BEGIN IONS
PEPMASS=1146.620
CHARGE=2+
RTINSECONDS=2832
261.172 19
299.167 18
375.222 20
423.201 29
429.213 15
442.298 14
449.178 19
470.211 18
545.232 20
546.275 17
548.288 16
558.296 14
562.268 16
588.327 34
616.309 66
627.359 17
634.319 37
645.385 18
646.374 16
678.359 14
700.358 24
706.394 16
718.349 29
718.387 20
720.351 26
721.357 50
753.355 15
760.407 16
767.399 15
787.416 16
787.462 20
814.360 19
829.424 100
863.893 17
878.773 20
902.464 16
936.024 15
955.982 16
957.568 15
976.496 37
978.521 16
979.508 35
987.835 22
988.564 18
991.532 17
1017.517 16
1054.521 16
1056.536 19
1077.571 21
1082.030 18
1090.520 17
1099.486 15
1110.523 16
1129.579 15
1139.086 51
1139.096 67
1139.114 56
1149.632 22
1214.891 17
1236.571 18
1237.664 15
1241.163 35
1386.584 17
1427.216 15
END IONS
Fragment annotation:
  423.201 b3
  645.385 y7
  706.394 b6
  760.407 b7-17
  787.462 y9
  957.568 y11
Call: FFQIGIAEANMIGIAAGLTIGGK - 60% / anything else - 40%
Neutral mass: 2291.225 Da
Probable second peptide in the scan: GNYNLGVLEQIIFPEIDIDK/2 at m/z 1145.60, with y3 375.222, b4 449.178, b7 718.349, y7 829.424, y8 976.496

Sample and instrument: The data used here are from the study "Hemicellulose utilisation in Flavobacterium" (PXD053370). Organism: Flavobacterium sp. F52. Sample conditions: material: whole cells; medium: minimal A medium with glucose. enzyme=trypsin. Measured on Orbitrap Fusion.